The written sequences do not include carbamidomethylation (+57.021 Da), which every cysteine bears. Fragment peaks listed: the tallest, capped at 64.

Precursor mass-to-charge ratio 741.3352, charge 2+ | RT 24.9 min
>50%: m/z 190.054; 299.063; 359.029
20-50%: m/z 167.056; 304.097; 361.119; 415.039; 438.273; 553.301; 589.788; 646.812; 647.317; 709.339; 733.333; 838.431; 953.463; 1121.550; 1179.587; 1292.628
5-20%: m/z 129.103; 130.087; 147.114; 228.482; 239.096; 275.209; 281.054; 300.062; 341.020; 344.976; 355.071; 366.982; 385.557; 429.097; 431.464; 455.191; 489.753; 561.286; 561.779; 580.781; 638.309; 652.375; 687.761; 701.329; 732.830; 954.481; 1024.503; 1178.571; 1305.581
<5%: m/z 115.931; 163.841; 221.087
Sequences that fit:
1. (ac)-M(ox)NGPADGEVDYKK	secure, 99%
Modified residues: acetylation on the N-terminus and oxidation on M1
Monoisotopic mass: 1480.6504 Da
Taxon: Homo sapiens
Peak labels: {"129.103": "y1-18", "130.087": "y1-17", "147.114": "y1", "190.054": "b1", "275.209": "y2", "304.097": "b2", "361.119": "b3", "438.273": "y3", "553.301": "y4", "561.286": "y10^2+", "580.781": "y11-18^2+", "589.788": "y11^2+", "646.812": "y12^2+", "647.317": "y12^2+ 13C", "652.375": "y5", "709.339": "prec-64^2+", "732.830": "prec-17^2+", "838.431": "y7", "953.463": "y8", "1024.503": "y9", "1121.550": "y10", "1178.571": "y11", "1292.628": "y12"}

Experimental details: Sample from Homo sapiens. The protease used was trypsin. Fragmentation: HCD.